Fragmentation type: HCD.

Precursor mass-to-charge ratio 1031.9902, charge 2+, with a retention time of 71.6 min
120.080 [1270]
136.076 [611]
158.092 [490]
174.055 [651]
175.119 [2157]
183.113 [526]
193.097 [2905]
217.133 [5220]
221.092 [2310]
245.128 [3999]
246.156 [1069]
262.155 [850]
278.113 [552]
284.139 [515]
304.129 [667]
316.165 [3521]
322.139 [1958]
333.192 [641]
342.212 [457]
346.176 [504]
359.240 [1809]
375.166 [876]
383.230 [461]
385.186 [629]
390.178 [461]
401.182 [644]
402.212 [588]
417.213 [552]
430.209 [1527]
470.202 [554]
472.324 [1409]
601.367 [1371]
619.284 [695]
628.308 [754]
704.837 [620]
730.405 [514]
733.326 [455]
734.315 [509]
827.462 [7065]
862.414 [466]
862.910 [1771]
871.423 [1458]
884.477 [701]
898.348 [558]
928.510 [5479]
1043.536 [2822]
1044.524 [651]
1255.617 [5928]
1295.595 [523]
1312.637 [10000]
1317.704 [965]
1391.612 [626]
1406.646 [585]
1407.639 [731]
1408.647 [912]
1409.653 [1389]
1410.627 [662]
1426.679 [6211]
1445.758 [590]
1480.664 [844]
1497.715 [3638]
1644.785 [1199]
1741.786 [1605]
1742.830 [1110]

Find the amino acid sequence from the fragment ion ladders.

With m/z 1031.9902 and charge 2+, the precursor has a neutral mass of 2061.966 Da.

y ladder (C-terminus first), start = water + proton (19.018):
y1 175.119: +156.101 = R
y2 246.156: +71.037 = A
y3 359.240: +113.084 = L/I
y4 472.324: +113.084 = L/I
y5 601.367: +129.043 = E
y6 730.405: +129.038 = E
y7 827.462: +97.057 = P
y8 928.510: +101.048 = T
y9 1043.536: +115.026 = D
y11 1255.617: +212.081 = a gap that may be D + P (this step gives no order)
y12 1312.637: +57.020 = G
y13 1426.679: +114.042 = N
y14 1497.715: +71.036 = A
y15 1644.785: +147.070 = F
Final y -> MH+: 418.19 = a gap, not read here

Start at 1.007 (a proton) and follow the b series from the N-terminus:
b2 221.092: +220.085 = a gap that may be G + Y (this step gives no order)
b3 322.139: +101.047 = T

From b 322.139, y 1644.785 and the neutral mass: 97.06 = P

Sequence with mass gaps: (220.085 Da)TPFANG(212.081 Da)DTPEELLAR. I and L are not distinguished.

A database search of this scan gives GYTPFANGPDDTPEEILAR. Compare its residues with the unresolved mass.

220.085: GY, 220.085 by calculation
212.081: PD, 212.080 by calculation
Its calculated mass is 2061.964 Da, and the precursor gives 2061.966.

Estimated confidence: 99%
Peak annotations: 120.080 (Imm-F) | 136.076 (Imm-Y) | 158.092 (y1-17) | 175.119 (y1) | 193.097 (a2) | 217.133 (int. PF-28) | 221.092 (b2) | 245.128 (int. PF) | 246.156 (y2) | 304.129 (b3-18) | 316.165 (int. PFA) | 322.139 (b3) | 342.212 (y3-17) | 346.176 (int. TPF) | 359.240 (y3) | 390.178 (int. FANG) | 401.182 (b4-18) | 417.213 (int. TPFA) | 430.209 (int. PFAN) | 472.324 (y4) | 601.367 (y5) | 619.284 (b6-18) | 628.308 (y11(2+)) | 704.837 (y13-18(2+)) | 730.405 (y6) | 733.326 (b7-18) | 734.315 (b7-17) | 827.462 (y7) | 862.414 (y16-18(2+)) | 862.910 (y16-17(2+)) | 871.423 (y16(2+)) | 928.510 (y8) | 1043.536 (y9) | 1255.617 (y11) | 1312.637 (y12) | 1409.653 (y13-17) | 1426.679 (y13) | 1497.715 (y14) | 1644.785 (y15)